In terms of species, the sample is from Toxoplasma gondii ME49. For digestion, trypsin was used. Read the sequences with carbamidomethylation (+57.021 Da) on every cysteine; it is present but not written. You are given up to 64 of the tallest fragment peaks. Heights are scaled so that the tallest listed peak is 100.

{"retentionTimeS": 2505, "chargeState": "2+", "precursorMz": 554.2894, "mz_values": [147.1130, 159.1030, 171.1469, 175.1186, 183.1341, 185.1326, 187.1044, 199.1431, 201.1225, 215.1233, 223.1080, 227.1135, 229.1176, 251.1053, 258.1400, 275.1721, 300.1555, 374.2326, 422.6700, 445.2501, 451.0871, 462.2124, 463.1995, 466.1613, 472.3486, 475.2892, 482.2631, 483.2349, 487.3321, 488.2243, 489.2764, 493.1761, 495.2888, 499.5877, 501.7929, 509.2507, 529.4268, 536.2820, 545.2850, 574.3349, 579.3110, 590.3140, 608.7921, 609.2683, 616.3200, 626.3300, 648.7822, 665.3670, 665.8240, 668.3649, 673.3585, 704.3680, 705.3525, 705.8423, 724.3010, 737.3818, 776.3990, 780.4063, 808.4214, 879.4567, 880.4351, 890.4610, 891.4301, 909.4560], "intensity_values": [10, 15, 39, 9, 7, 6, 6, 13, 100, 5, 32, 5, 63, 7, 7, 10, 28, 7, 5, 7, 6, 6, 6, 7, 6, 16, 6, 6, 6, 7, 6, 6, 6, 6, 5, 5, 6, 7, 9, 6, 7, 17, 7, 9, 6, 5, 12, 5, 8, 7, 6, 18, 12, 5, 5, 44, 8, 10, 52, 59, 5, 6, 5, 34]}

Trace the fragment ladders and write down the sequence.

For precursor m/z 554.2894 and charge 2+: neutral mass 1106.564 Da.

y series from the C-terminal end, starting value H2O + H+ (19.018):
y1 147.1130: +128.0952 = K
y2 275.1721: +128.0591 = Q
y4 475.2892: +200.1171 = possibly L/I + S, or T + V
y5 590.3140: +115.0248 = D
y6 737.3818: +147.0678 = F
y7 808.4214: +71.0396 = A
y8 879.4567: +71.0353 = A
Remainder from the last y ion to MH+: 228.11 = possibly D + L/I, or E + V

b series | from N-terminus | start H+ (1.007):
b2 229.1176: +228.1103 = possibly D + L/I, or E + V, or M + P
b3 300.1555: +71.0379 = A

The steps fix (228.1103 Da)AAFD(200.1171 Da)QK, where a mass stands for residues that they leave open.

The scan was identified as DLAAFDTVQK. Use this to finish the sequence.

The gap of 228.1103 is DL, calculated 228.111.
The gap of 200.1171 is TV, calculated 200.116.
Calculated mass 1106.561 Da; observed 1106.564 Da.

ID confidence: 99%
Peak assignments: y(1) at 147.1130; a(2) at 201.1225; b(2) at 229.1176; y(2) at 275.1721; b(3) at 300.1555; y(4) at 475.2892; p-H2O++ at 545.2850; y(5) at 590.3140; y(6) at 737.3818; y(7) at 808.4214; y(8) at 879.4567